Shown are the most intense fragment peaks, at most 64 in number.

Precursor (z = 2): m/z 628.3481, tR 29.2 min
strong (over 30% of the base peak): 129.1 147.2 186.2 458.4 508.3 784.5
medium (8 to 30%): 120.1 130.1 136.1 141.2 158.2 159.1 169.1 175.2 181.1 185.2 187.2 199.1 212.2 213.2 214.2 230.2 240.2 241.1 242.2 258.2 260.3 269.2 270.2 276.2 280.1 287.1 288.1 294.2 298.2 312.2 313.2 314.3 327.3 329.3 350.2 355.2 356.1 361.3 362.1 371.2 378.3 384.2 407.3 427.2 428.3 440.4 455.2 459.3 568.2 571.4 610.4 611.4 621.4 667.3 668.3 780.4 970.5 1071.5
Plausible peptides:
- QEDVNVLPTLK	very strong, 99%
Modifications: none | Monoisotopic mass: 1254.6820 Da | Mass error: -0.3 ppm | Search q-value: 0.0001 | Source protein: Presequence protease, mitochondrial (413657, A0A7M7H675) | Residues: 561-571
Peak identities:
147.2	y1 +K
260.3	y2 +L
361.3	y3 +T
458.4	y4 +P
571.4	y5 +L
784.5	y7 +NV
258.2	b2 +QE
129.1	y1-H2O
440.4	y4-H2O
240.2	b2-H2O
241.1	b2-NH3
355.2	b3-H2O
356.1	b3-NH3
455.2	b4-NH3
568.2	b5-H2O
667.3	b6-H2O
780.4	b7-H2O
230.2	a2
459.3	y4 isotope

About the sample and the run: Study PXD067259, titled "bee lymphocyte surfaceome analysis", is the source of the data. Species sampled: Apis mellifera. Sample details: material: hemocytes; extract: cell-surface tryptic shaving peptides. The protease used was trypsin. Precursors were fragmented using HCD; instrument: Orbitrap Exploris 240. Low-resolution MS/MS; allow 0.5 m/z on fragment masses.